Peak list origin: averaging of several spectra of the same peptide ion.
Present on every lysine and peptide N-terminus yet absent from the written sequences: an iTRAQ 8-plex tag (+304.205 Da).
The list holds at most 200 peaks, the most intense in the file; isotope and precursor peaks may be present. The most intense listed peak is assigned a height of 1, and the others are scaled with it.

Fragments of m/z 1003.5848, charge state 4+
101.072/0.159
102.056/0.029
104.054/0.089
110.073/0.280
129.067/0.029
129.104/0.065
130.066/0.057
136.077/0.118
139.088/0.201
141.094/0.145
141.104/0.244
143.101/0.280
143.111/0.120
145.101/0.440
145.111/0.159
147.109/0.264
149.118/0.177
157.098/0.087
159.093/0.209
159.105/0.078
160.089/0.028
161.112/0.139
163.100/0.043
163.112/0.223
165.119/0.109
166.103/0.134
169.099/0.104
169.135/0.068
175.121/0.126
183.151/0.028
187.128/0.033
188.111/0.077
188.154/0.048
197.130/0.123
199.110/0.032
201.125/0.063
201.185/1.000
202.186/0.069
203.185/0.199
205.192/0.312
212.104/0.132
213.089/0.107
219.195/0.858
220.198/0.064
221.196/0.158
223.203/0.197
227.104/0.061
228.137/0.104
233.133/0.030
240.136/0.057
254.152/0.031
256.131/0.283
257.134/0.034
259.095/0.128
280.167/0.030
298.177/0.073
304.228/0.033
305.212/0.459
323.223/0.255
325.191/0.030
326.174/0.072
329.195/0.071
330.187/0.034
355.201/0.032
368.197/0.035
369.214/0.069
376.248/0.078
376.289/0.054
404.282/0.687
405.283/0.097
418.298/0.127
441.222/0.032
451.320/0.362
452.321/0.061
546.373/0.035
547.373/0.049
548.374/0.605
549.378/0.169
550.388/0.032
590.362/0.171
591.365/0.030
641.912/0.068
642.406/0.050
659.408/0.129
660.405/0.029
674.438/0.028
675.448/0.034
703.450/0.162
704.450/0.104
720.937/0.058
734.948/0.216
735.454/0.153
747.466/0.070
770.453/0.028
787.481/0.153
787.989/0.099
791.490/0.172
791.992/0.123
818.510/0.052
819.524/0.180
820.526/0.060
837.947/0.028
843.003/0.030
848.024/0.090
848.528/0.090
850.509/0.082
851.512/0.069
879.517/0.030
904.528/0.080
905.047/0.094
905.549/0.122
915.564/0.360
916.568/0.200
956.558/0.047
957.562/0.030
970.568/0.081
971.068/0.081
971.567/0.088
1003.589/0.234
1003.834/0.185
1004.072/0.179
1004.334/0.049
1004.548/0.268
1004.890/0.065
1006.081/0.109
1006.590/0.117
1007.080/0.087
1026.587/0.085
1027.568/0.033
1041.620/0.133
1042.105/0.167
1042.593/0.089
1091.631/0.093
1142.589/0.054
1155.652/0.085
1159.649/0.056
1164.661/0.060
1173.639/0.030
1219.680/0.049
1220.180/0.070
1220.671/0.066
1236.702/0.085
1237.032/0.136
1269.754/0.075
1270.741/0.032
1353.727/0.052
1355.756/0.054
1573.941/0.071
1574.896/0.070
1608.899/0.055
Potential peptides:
#1 VWIFKGEILGGMAAVEQPEKPAAQPK | 99%
Modified residues: only the fixed ones | Calculated mass: 4010.3102 Da | Explained intensity: 44% | Bonds covered: 20 of 25 | Protein match: Small ribosomal subunit protein uS3 (rpsC, P0A7V3) | Position in protein: 200-225 | Organism: Escherichia coli | Stretches of unproven order: G6-E7, V15-E16, P18-E19, A23-Q24
Fragment ions: 101.072 -> imm. Q; 102.056 -> imm. E; 104.054 -> imm. M; 159.093 -> imm. W; 228.137 -> internal LGG; 240.136 -> internal PAA; 305.212 -> tag ion; 368.197 -> internal PAAQ; 376.289 -> a1; 404.282 -> b1; 405.283 -> b1 M+1; 451.320 -> y1; 452.321 -> y1 M+1; 548.374 -> y2; 549.378 -> y2 M+1; 550.388 -> y2 M+2; 590.362 -> b2; 591.365 -> b2 M+1; 641.912 -> b5²⁺; 642.406 -> b5²⁺ M+1; 659.408 -> y3-NH3; 660.405 -> y3-NH3 M+1; 674.438 -> y7²⁺; 675.448 -> a3; 703.450 -> b3; 704.450 -> b3 M+1; 734.948 -> b7²⁺; 735.454 -> b7²⁺ M+1; 747.466 -> y4; 787.481 -> y9²⁺; 787.989 -> y9²⁺ M+1; 791.490 -> b8²⁺; 791.992 -> b8²⁺ M+1; 818.510 -> y5; 843.003 -> y10-NH3²⁺; 848.024 -> b9²⁺; 848.528 -> b9²⁺ M+1; 850.509 -> b4; 851.512 -> b4 M+1; 905.047 -> b11²⁺; 905.549 -> b11²⁺ M+1; 915.564 -> y6; 916.568 -> y6 M+1; 956.558 -> y12-H2O²⁺; 970.568 -> b12²⁺; 971.068 -> b12²⁺ M+1; 971.567 -> b12²⁺ M+2; 1003.589 -> prec⁴⁺; 1003.834 -> prec⁴⁺ M+1; 1004.072 -> prec⁴⁺ M+2; 1004.334 -> prec⁴⁺ M+3; 1006.081 -> b13²⁺; 1006.590 -> b13²⁺ M+1; 1007.080 -> b13²⁺ M+2; 1027.568 -> y14-H2O²⁺; 1041.620 -> b14²⁺; 1042.105 -> b14²⁺ M+1; 1042.593 -> b14²⁺ M+2; 1155.652 -> b16²⁺; 1219.680 -> b17²⁺; 1220.180 -> b17²⁺ M+1; 1220.671 -> b17²⁺ M+2; 1573.941 -> y9

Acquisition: Organism of origin: Escherichia coli. Fragmentation technique: HCD.